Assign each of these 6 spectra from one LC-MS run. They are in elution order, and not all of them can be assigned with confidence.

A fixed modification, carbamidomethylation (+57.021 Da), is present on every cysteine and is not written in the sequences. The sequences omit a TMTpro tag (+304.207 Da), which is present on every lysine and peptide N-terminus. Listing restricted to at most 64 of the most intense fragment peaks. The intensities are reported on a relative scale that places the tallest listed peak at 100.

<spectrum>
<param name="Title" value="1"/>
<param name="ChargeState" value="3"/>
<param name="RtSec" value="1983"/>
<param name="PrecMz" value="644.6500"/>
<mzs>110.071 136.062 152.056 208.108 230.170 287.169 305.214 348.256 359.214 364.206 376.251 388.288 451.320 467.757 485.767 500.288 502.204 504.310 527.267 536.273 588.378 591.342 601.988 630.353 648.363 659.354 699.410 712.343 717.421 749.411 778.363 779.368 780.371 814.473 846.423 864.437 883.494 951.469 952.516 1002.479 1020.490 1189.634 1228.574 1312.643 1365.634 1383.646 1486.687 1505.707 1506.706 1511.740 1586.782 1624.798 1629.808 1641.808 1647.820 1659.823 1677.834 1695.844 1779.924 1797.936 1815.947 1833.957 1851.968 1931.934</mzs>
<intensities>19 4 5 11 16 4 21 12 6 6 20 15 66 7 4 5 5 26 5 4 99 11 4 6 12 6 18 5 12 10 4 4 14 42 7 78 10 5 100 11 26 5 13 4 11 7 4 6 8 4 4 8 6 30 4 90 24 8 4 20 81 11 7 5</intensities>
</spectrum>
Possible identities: {"AQSGTDSS[+79.9663]PEHK": "confident"}
Peaks accounted for: 110.071: H immonium; 305.214: tag ion; 348.256: a1; 359.214: y3^2+; 376.251: b1; 451.320: y1; 485.767: y6-H3PO4^2+; 504.310: b2; 588.378: y2; 591.342: b3; 630.353: b4-H2O; 648.363: b4; 699.410: y3-H2O; 717.421: y3; 749.411: b5; 814.473: y4; 846.423: b6-H2O; 864.437: b6; 883.494: y5-H3PO4; 951.469: b7; 1020.490: b8-H3PO4; 1383.646: b11-H3PO4; 1931.934: prec

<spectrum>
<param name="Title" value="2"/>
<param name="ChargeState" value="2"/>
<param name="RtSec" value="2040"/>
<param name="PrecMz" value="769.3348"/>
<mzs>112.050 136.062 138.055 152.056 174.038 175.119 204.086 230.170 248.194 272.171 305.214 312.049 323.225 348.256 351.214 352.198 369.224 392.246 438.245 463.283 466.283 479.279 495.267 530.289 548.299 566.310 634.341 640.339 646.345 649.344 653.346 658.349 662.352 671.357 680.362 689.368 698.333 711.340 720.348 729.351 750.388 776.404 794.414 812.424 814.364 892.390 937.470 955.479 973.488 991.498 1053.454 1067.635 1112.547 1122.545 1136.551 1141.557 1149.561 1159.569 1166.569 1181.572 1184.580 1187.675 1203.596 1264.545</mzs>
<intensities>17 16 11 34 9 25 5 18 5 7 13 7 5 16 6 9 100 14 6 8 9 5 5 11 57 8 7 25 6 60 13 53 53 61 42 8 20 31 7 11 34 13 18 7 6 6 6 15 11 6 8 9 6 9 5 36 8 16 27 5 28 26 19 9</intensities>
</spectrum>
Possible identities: {"SSS[+79.9663]PASTS[+79.9663]PPR": "probable"}
Peaks accounted for: 175.119: y1; 272.171: y2; 305.214: tag ion; 351.214: y3-H2O; 352.198: y3-NH3; 369.224: y3; 392.246: b1; 438.245: y4-H3PO4; 479.279: b2; 548.299: b3-H3PO4; 720.348: prec-H3PO4^2+; 794.414: y8-H3PO4; 814.364: b5; 892.390: y8

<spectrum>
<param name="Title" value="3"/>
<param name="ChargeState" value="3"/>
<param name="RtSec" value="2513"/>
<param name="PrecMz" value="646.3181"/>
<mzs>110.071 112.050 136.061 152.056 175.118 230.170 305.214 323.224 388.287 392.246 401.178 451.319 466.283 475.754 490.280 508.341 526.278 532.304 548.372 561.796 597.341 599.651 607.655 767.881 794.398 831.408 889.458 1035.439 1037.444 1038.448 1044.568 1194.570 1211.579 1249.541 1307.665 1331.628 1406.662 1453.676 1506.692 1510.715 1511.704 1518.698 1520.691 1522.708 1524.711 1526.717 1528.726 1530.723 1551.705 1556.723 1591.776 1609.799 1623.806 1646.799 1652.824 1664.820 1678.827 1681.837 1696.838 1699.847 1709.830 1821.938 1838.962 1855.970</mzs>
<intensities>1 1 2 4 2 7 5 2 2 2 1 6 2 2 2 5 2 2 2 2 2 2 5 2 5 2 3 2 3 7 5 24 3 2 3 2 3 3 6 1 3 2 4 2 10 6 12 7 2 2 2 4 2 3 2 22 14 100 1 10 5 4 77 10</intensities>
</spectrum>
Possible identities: {"SAS[+79.9663]FDREDHGK": "probable", "S[+79.9663]ASFDREDHGK": "unlikely"}
Peaks accounted for for the leading candidate: 110.071: H immonium; 305.214: tag ion; 392.246: b1; 451.319: y1; 475.754: b6-H3PO4^2+; 508.341: y2; 532.304: b3-H3PO4; 794.398: b5-H3PO4; 1194.570: b8-H3PO4; 1307.665: y8; 1331.628: b9-H3PO4

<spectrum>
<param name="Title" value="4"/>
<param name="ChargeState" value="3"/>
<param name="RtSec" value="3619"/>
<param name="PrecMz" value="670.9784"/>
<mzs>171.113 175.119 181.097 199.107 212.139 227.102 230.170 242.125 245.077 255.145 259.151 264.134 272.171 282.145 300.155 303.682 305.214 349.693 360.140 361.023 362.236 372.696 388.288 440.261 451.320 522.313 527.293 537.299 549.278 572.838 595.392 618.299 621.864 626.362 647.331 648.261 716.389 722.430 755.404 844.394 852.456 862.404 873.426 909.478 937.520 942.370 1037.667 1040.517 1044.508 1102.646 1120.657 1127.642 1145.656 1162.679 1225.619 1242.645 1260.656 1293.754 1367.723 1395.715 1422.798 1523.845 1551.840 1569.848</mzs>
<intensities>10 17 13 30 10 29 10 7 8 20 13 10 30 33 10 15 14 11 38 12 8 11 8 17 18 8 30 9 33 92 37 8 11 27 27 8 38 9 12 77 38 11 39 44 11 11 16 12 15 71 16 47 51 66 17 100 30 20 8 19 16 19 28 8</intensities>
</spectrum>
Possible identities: {"GSES[+79.9663]PEMGPEVSPAPR": "likely", "GS[+79.9663]ESPEMGPEVSPAPR": "unlikely"}
Peaks accounted for for the leading candidate: 175.119: y1; 255.145: y2-NH3; 272.171: y2; 305.214: tag ion; 362.236: b1; 440.261: y4; 527.293: y5; 626.362: y6; 647.331: b4-H3PO4; 755.404: y7; 852.456: y8; 873.426: b6-H3PO4; 909.478: y9; 1040.517: y10

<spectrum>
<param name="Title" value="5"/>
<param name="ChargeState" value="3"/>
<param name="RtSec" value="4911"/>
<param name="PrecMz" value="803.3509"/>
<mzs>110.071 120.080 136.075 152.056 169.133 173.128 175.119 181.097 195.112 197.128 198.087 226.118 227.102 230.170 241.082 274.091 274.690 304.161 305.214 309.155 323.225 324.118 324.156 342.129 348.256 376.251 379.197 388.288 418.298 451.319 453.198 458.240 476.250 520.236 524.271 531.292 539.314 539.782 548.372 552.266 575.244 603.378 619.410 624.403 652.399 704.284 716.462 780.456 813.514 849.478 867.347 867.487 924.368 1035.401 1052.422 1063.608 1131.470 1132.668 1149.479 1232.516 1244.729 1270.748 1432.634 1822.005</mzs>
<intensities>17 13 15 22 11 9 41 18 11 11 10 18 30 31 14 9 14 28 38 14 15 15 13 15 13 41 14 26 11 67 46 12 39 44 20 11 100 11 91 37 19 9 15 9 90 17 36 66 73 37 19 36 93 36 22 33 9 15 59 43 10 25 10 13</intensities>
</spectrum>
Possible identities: {"AYLQSIT[+79.9663]PQGYS[+79.9663]DSEER": "probable"}
Peaks accounted for: 136.075: Y immonium; 175.119: y1; 226.118: PQ internal; 304.161: y2; 305.214: tag ion; 348.256: a1; 376.251: b1; 520.236: y4; 539.314: b2; 575.244: y10-H3PO4^2+; 624.403: a3; 652.399: b3; 704.284: y6-H3PO4; 780.456: b4; 849.478: b5-H2O; 867.347: y7-H3PO4; 867.487: b5; 924.368: y8-H3PO4; 1052.422: y9-H3PO4; 1063.608: b7-H3PO4; 1149.479: y10-H3PO4

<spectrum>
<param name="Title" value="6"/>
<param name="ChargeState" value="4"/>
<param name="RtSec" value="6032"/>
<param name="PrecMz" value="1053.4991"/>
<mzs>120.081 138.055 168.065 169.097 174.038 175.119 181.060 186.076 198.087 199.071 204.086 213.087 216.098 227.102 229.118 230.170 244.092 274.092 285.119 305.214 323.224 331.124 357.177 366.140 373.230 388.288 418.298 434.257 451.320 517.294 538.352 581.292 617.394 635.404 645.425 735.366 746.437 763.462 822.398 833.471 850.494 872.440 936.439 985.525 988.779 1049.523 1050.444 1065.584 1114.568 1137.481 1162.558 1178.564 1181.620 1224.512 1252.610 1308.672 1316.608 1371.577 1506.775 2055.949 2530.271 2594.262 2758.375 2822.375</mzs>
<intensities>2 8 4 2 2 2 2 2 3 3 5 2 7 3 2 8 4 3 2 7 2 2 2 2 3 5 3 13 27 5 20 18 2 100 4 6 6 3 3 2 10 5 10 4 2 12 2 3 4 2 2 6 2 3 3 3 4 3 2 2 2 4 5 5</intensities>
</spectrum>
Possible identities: {"EM[+15.9949]PGSNIESS[+79.9663]PEVEERPAVLS[+79.9663]ALDQSQSQPSK": "possible", "EM[+15.9949]PGSNIES[+79.9663]S[+79.9663]PEVEERPAVLSALDQSQSQPSK": "unlikely", "EM[+15.9949]PGSNIES[+79.9663]SPEVEERPAVLS[+79.9663]ALDQSQSQPSK": "unlikely"}
Peaks accounted for for the leading candidate: 169.097: PA internal; 198.087: QS-H2O internal; 216.098: QS internal; 227.102: PE internal; 229.118: EV internal; 244.092: DQ internal; 305.214: tag ion; 331.124: DQS internal; 357.177: NIE internal; 373.230: y4-H2O^2+; 434.257: b1; 451.320: y1; 517.294: b2-CH4SO; 538.352: y2; 581.292: b2; 617.394: y3-H2O; 635.404: y3; 735.366: b4; 746.437: y4-NH3; 763.462: y4; 822.398: b5; 833.471: y5-NH3; 850.494: y5; 872.440: b6-CH4SO; 936.439: b6; 985.525: b7-CH4SO; 1049.523: b7; 1065.584: y7; 1114.568: b8-CH4SO; 1178.564: b8; 1308.672: y9

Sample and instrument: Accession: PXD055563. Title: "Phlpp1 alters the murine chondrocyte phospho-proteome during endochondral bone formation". The material is from Mus musculus. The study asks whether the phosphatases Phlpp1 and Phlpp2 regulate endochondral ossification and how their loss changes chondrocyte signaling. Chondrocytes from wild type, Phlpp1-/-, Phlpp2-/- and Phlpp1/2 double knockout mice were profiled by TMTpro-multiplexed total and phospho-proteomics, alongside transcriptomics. Sample conditions: material: chondrocytes; extract: phosphopeptide enriched (Fe-NTA); fraction: 02. Digested with trypsin. Instrument = Orbitrap Fusion Lumos.